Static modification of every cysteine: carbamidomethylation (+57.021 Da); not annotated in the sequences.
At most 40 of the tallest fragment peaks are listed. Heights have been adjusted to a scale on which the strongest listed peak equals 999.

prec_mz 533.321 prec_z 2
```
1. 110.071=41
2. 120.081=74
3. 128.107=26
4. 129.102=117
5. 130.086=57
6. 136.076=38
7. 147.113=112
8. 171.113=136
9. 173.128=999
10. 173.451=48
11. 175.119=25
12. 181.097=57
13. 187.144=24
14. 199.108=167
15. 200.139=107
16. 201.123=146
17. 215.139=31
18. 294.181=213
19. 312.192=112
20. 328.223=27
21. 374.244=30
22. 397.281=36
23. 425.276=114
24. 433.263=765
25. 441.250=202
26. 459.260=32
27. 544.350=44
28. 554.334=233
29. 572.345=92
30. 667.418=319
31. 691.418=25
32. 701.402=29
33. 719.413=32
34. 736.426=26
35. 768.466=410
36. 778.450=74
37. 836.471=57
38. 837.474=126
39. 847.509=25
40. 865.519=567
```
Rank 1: SIPTILFFK
Chance of being right: 99%
Calculated mass: 1064.6270 Da | Bond coverage: 7 of 8 | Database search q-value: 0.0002 | Residues the ladder does not order: S1-I2
Identified fragments:
  120.08 imm(F)
  129.10 y1-18
  130.09 y1-17
  147.11 y1
  171.11 internal PT-28
  173.13 a2
  181.10 internal PT-18
  187.14 internal TI-28
  199.11 internal PT
  201.12 b2
  215.14 internal TI
  294.18 y2
  312.19 internal IPT
  328.22 internal TIL
  374.24 internal ILF
  425.28 internal IPTI
  433.26 y7^2
  441.25 y3
  554.33 y4
  572.35 internal PTILF
  667.42 y5
  719.41 internal PTILFF
  768.47 y6
  847.51 y7-18
  865.52 y7

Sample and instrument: Species in the dataset: Sulfurospirillum multivorans and Sulfurospirillum cavolei NBRC 109482. Experimental condition: material: cells; extract: crude extract, short SDS gel cleanup. Proteins were cut into peptides with trypsin. MS instrument: Orbitrap Fusion | fragmentation: HCD.